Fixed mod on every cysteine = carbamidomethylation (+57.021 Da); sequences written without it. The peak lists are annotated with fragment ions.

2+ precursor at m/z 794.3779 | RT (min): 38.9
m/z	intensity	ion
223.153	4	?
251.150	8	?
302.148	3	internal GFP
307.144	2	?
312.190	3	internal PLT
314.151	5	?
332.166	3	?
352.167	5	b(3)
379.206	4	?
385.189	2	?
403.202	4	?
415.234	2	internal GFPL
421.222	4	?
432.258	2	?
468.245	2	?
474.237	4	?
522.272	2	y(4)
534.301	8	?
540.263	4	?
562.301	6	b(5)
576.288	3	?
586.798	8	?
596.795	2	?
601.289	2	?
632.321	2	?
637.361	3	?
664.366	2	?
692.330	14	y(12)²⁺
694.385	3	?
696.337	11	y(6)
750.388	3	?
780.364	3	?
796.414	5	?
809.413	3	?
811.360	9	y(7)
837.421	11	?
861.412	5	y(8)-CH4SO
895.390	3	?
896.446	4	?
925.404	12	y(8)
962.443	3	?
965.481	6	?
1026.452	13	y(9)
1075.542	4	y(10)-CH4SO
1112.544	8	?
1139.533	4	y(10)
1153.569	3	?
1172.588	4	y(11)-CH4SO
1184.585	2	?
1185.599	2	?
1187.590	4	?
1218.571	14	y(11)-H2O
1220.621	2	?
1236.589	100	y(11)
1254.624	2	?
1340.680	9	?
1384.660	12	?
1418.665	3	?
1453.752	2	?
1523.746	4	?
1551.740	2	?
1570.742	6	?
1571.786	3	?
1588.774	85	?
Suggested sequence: FGFPLTNDSSM(ox)SLR [near certain]
Modifications: oxidation on M11
Formula: C69H106N18O23S
Monoisotopic mass: 1586.7399 Da
Mass error: +0.9 ppm
Share of listed intensity explained: 44%
Bond coverage: 8 of 13
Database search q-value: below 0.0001
Protein: Outer membrane protein assembly factor BamA (bamA, A0A0H3C9L0)
Location: 528-541
Neutral mass: 1586.741 Da
Looks chimeric with: MSLAAFQSNTGVGFR/2 at m/z 793.39, with 332.166 b(3), 379.206 y(3), 403.202 b(4), 474.237 b(5), 750.388 y(7), 837.421 y(8), 965.481 y(9), 1112.544 y(10), 1254.624 y(12)

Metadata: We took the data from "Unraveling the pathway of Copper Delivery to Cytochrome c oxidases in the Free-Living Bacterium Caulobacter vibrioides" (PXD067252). This sample is of Caulobacter vibrioides NA1000 origin. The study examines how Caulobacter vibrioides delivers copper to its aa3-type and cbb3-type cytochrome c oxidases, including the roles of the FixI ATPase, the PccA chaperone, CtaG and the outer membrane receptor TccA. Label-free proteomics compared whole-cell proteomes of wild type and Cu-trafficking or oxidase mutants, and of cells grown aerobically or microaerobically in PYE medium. Conditions of this sample: strain: NA1000; material: whole cells. Peptides were generated by digestion with trypsin. Instrument: timsTOF Pro.